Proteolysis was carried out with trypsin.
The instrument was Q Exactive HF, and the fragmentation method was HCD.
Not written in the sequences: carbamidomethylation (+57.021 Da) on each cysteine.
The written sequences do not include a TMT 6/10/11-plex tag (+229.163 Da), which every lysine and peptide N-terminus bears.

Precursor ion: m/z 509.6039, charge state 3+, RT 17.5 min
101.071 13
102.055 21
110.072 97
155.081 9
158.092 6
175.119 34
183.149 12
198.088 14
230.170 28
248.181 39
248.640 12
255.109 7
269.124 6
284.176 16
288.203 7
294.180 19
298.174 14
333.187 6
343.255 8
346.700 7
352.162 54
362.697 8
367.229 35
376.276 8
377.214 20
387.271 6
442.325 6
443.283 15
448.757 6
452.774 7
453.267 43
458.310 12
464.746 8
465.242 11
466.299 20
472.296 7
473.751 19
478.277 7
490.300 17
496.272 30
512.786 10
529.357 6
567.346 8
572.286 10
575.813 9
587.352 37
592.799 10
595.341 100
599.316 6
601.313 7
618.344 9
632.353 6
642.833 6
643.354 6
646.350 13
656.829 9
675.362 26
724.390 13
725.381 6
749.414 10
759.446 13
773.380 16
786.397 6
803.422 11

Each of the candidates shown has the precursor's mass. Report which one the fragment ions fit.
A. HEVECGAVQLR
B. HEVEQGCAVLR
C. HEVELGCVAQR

Answer: B (HEVEQGCAVLR). b and y ions with a match: 10 for A, 14 for B and 9 for C.

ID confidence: almost certain
Labelled peaks:
immonium Q: 101.07
immonium E: 102.06
immonium H: 110.07
y1-NH3: 158.09
y1: 175.12
cleaved tag: 230.17
b2^2: 248.64
y2: 288.20
b3^2: 298.17
b4^2: 362.70
b1: 367.23
y3: 387.27
y4: 458.31
b2: 496.27
a3: 567.35
b3: 595.34
y5-NH3: 601.31
y5: 618.34
y6: 675.36
b4: 724.39
y7-NH3: 786.40
y7: 803.42